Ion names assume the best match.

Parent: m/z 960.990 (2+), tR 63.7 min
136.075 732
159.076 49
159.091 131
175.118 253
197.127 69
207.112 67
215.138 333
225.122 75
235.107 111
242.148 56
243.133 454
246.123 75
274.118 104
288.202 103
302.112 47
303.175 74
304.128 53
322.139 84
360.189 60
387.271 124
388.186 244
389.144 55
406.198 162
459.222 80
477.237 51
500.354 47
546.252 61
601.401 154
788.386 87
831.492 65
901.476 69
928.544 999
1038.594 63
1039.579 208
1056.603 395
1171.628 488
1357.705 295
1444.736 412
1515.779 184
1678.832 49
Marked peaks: y1 +R = 175.118 | y2 +L = 288.202 | y3 +V = 387.271 | y4 +I = 500.354 | y5 +T = 601.401 | y7 +TE = 831.492 | y8 +P = 928.544 | y9 +Q = 1056.603 | y10 +D = 1171.628 | y11 +W = 1357.705 | y12 +S = 1444.736 | y13 +A = 1515.779 | y14 +Y = 1678.832 | b2 +EL = 243.133 | b3 +Y = 406.198 | b4 +A = 477.237 | y9-H2O = 1038.594 | y9-NH3 = 1039.579 | b2-H2O = 225.122 | b3-H2O = 388.186 | b4-H2O = 459.222 | b5-H2O = 546.252 | a2 = 215.138 | int(AS) = 159.076 | int(YA-CO) = 207.112 | int(YA) = 235.107 | int(SW-CO) = 246.123 | int(SW) = 274.118 | int(WD) = 302.112 | int(YAS-H2O) = 304.128 | int(YAS) = 322.139 | int(SWD) = 389.144 | immonium Y = 136.075 | immonium W = 159.091
Proposed sequence: ELYASWDQPTETIVLR (prob. 0.99)
Modifications: none; Calculated monoisotopic mass: 1919.9629 Da; Backbone bonds with an ion: 13 of 15; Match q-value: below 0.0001; Protein: PCI domain-containing protein (PHATRDRAFT_522, B7G7V4); Location: 691-706; Taxon: Phaeodactylum tricornutum; Order not fixed by the main ion series: E1-L2, T10-E11

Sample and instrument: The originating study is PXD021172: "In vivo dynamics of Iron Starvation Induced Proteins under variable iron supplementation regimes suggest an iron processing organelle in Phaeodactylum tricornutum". Source organism: Phaeodactylum tricornutum. Experimental condition: material: cells. Digestion enzyme: trypsin. Instrument for these spectra: Q Exactive Plus.